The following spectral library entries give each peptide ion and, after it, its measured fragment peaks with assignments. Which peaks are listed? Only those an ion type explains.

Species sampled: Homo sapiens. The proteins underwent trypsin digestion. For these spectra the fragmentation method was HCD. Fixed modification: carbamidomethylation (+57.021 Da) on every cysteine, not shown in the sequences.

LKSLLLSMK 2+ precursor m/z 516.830
129.103 100 y1-H2O
130.087 3 y1-NH3
147.114 5 y1
242.188 13 b2
278.156 9 y2
314.209 4 int(SLL)
365.188 13 y3
451.280 3 y8-H2O++
451.776 5 y8-NH3++
460.291 17 y8++
478.268 5 y4
591.361 11 y5
668.483 3 b6
704.440 13 y6
773.461 10 y7-H2O
791.474 95 y7
919.570 4 y8
Conf.: 99%